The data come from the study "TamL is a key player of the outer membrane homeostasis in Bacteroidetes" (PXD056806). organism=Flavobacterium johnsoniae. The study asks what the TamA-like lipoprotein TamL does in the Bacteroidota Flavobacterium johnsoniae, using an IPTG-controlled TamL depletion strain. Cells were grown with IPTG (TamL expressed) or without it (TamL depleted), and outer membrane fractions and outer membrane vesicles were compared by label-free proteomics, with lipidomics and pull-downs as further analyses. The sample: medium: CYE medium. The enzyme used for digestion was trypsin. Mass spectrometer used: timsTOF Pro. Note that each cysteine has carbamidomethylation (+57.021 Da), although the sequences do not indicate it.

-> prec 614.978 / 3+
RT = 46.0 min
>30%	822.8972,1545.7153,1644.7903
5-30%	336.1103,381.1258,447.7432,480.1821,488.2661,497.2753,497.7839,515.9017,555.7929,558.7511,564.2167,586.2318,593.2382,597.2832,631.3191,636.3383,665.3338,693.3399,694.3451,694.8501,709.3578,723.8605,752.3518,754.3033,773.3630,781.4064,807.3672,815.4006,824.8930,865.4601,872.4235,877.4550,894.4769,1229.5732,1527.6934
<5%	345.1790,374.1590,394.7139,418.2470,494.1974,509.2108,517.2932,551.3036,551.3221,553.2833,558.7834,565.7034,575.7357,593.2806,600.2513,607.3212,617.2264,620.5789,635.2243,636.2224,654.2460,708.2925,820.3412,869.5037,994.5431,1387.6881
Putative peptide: VVVCGYGDVGKGTAASFR (0.90)
Mods: only the fixed ones
Chemical formula: C80H127N23O25S
Explained intensity: 55%
Bonds covered: 8 of 17
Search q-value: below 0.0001
From protein: Adenosylhomocysteinase (ahcY, A5FJK3)
Protein positions: 222-239
Species: Flavobacterium johnsoniae
Neutral mass: 1841.912 Da
Residues whose order the peaks leave open: G5-D8, G10-K11, G12-T13, A14-R18
Interpreted peaks:
y16 1644.7903
y15 1545.7153
y16²⁺ 822.8972
y15²⁺ 773.3630
y15-H2O 1527.6934
y7 709.3578
y9 894.4769
y17²⁺ 872.4235
int CGY 381.1258
y10-H2O²⁺ 488.2661
b16-H2O²⁺ 752.3518
y9-NH3 877.4550
y10²⁺ 497.2753
y9²⁺ 447.7432
y14²⁺ 693.3399
b11-H2O²⁺ 558.7834
y5 551.3036